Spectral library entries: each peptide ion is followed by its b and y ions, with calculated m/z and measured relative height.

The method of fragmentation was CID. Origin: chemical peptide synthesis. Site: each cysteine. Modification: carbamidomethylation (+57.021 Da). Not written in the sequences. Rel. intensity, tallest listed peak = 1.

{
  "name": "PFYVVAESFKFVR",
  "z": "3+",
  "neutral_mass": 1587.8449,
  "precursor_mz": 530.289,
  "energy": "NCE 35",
  "MZ": [672.869, 746.403, 541.803, 591.338, 245.128, 492.269, 408.192, 392.229, 507.260, 421.256, 783.451, 456.751, 549.351, 606.329, 912.494, 1082.599, 983.531, 806.408, 696.419, 677.366, 175.119, 348.713, 274.187, 893.440, 275.179, 707.874, 211.132, 658.340, 584.805, 1040.509, 1315.672],
  "I": [1.00, 0.30, 0.14, 0.12, 0.09, 0.06, 0.05, 0.05, 0.03, 0.03, 0.02, 0.01, 0.01, 0.01, 0.01, 0.01, 0.01, 0.01, 0.01, 0.01, 0.01, 0.01, 0.01, 0.01, 0.01, 0.01, 0.01, 0.01, 0.01, 0.01, 0.01],
  "assignment": ["y11++", "y12++", "y9++", "y10++", "b2+", "y8++", "b3+", "y6++", "b4+", "y3+", "y6+", "y7++", "y4+", "b5+", "y7+", "y9+", "y8+", "b7+", "y5+", "b6+", "y1+", "y5++", "y2+", "b8+", "y4++", "b12++", "y3++", "b11++", "b10++", "b9+", "b11+"]
}

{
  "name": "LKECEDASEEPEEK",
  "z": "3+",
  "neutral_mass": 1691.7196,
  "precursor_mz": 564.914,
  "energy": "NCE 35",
  "MZ": [502.251, 631.293, 424.188, 760.336, 847.368, 846.366, 773.814, 775.329, 933.398, 276.155, 726.278, 388.168, 709.293, 660.302, 1062.441, 918.405, 661.756, 644.772, 1191.483, 790.325, 330.655, 1033.432, 266.133, 380.672, 1162.475, 1288.536, 1417.579, 186.118],
  "I": [1.00, 0.78, 0.71, 0.61, 0.60, 0.35, 0.19, 0.17, 0.14, 0.12, 0.12, 0.10, 0.09, 0.09, 0.06, 0.05, 0.04, 0.03, 0.03, 0.03, 0.01, 0.01, 0.01, 0.01, 0.01, 0.01, 0.01, 0.01],
  "assignment": ["y4+", "y5+", "y7++", "y6+", "y7+", "b7+", "b13++", "b6+", "b8+", "y2+", "y12++", "b6++", "b12++", "b5+", "b9+", "y8+", "y11++", "b11++", "b10+", "y13++", "b5++", "y9+", "b4++", "y6++", "y10+", "b11+", "b12+", "b3++"]
}

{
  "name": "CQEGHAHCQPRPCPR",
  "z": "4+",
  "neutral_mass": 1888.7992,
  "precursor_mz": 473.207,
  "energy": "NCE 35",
  "MZ": [534.577, 491.563, 426.870, 604.282, 535.753, 639.801, 454.524, 455.737, 289.096, 577.263, 391.708, 272.172, 306.613, 410.661, 418.139, 612.219, 402.491, 357.504, 490.677, 683.257, 342.132, 554.706, 403.191, 540.219, 472.556, 736.841, 265.131, 432.202, 820.315, 343.182, 685.356, 486.875, 274.110, 603.232, 175.119, 708.330, 681.283, 229.124, 809.825, 1108.405, 910.468, 980.346],
  "I": [1.00, 0.52, 0.40, 0.38, 0.30, 0.24, 0.14, 0.13, 0.09, 0.08, 0.08, 0.07, 0.06, 0.06, 0.05, 0.04, 0.04, 0.03, 0.02, 0.02, 0.02, 0.01, 0.01, 0.01, 0.01, 0.01, 0.01, 0.01, 0.01, 0.01, 0.01, 0.01, 0.01, 0.01, 0.01, 0.01, 0.01, 0.01, 0.01, 0.01, 0.01, 0.01],
  "assignment": ["y13+++", "y12+++", "y10+++", "y9++", "y8++", "y10++", "b11+++", "y7++", "b2+", "y14+++", "y6++", "y2+", "b5++", "b7++", "b3+", "b5+", "b10+++", "y8+++", "b8++", "b6+", "b6++", "b9++", "y9+++", "b13+++", "y11+++", "y12++", "y4++", "y3+", "b7+", "y5++", "y5+", "b12+++", "b7+++", "b10++", "y1+", "y11++", "b11++", "y5+++", "b13++", "b9+", "y7+", "b8+"]
}